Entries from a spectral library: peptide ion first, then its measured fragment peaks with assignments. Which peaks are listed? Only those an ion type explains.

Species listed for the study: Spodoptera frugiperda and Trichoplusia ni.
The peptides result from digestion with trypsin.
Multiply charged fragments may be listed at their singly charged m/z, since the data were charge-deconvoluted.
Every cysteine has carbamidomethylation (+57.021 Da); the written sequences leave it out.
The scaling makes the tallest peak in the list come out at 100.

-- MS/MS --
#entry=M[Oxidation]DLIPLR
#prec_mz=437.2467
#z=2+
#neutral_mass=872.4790
157.108: 8 <y1-H2O>
158.092: 10 <y1-NH3>
175.119: 77 <y1>
271.176: 8 <y2-NH3>
288.203: 9 <y2>
312.155: 16 <b3-CH4SO>
368.229: 49 <y3-NH3>
376.153: 19 <b3>
385.256: 100 <y3>
498.340: 94 <y4>
726.450: 30 <y6>
Certainty: confident, 99%

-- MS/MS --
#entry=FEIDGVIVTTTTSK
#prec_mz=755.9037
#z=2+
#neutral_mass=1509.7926
120.081: 88 <immonium F>
129.102: 11 <y1-H2O>
147.113: 9 <y1>
201.123: 6 <int. VT>
229.118: 7 <int. ID>
234.145: 9 <y2>
249.123: 83 <a2>
270.181: 5 <int. GVI>
272.124: 20 <int. DGV>
277.118: 100 <b2>
286.140: 15 <int. IDG>
335.192: 13 <y3>
385.208: 17 <int. IDGV>
390.202: 5 <b3>
436.241: 15 <y4>
537.288: 17 <y5>
638.336: 31 <y6>
737.406: 32 <y7>
850.488: 43 <y8>
949.556: 4 <y9>
1006.577: 17 <y10>
1121.605: 25 <y11>
1234.690: 13 <y12>
Certainty: confident, 99%

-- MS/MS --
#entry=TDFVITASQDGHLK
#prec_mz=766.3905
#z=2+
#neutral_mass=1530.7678
110.072: 19 <immonium H>
120.081: 100 <immonium F>
129.102: 10 <y1-H2O>
130.086: 6 <y1-NH3>
147.113: 11 <y1>
189.087: 7 <a2>
195.088: 12 <int. GH>
197.128: 23 <int. IT-H2O>
215.139: 6 <int. IT>
217.082: 51 <b2>
219.149: 21 <int. FV-CO>
247.144: 13 <int. FV>
251.150: 6 <int. HL>
263.103: 7 <int. DF>
308.171: 7 <int. GHL>
362.171: 6 <int. DFV>
364.150: 97 <b3>
397.255: 9 <y3>
435.224: 15 <a4>
454.277: 24 <y4>
463.218: 20 <b4>
569.305: 9 <y5>
784.394: 25 <y7>
855.430: 26 <y8>
938.465: 8 <y9-H2O>
956.479: 64 <y9>
1051.548: 8 <y10-H2O>
1069.563: 51 <y10>
1168.633: 11 <y11>
Certainty: confident, 99%

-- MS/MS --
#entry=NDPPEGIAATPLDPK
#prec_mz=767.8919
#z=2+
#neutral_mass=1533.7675
129.102: 29 <y1-H2O>
130.086: 8 <y1-NH3>
147.113: 20 <y1>
195.112: 6 <int. PP>
199.108: 5 <int. TP>
202.082: 6 <a2>
226.155: 17 <y2-H2O>
227.102: 8 <int. PE>
230.077: 11 <b2>
244.165: 100 <y2>
284.124: 5 <int. PEG>
324.155: 11 <int. PPE>
326.171: 14 <int. PLD>
327.130: 12 <b3>
381.178: 5 <int. PPEG>
397.205: 5 <int. PEGI>
494.262: 9 <int. PPEGI>
565.301: 8 <int. PPEGIA>
569.332: 14 <y5>
670.383: 5 <y6>
812.453: 9 <y8>
1208.657: 6 <y12>
1305.703: 25 <y13>
Certainty: confident, 99%

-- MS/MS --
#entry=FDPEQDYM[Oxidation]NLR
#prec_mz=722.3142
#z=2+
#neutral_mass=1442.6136
120.081: 85 <immonium F>
136.076: 18 <immonium Y>
175.119: 43 <y1>
235.107: 38 <a2>
263.103: 24 <b2>
288.203: 16 <y2>
342.129: 11 <int. DPE>
355.161: 33 <int. PEQ>
402.246: 24 <y3>
470.187: 26 <int. DPEQ>
485.283: 20 <y4-CH4SO>
549.281: 13 <y4>
648.346: 64 <y5-CH4SO>
712.344: 42 <y5>
763.373: 58 <y6-CH4SO>
827.369: 45 <y6>
891.431: 100 <y7-CH4SO>
937.416: 16 <y7-H2O>
938.406: 17 <y7-NH3>
955.428: 74 <y7>
1020.473: 59 <y8-CH4SO>
1066.453: 14 <y8-H2O>
1084.470: 42 <y8>
1117.526: 89 <y9-CH4SO>
1164.499: 13 <y9-NH3>
1181.523: 61 <y9>
Certainty: confident, 99%

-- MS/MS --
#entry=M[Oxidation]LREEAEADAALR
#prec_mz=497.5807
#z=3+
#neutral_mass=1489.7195
159.077: 29 <int. AD-CO>
175.119: 38 <y1>
187.071: 33 <int. AD>
201.087: 8 <int. EA>
258.109: 8 <int. ADA>
271.175: 10 <y2-NH3>
288.203: 10 <y2>
359.240: 20 <y3>
430.278: 49 <y4>
545.305: 100 <y5>
611.315: 17 <b5-CH4SO>
616.342: 28 <y6>
647.319: 9 <a5>
675.313: 31 <b5>
682.352: 16 <b6-CH4SO>
746.351: 30 <b6>
811.394: 15 <b7-CH4SO>
875.392: 14 <b7>
Certainty: confident, 99%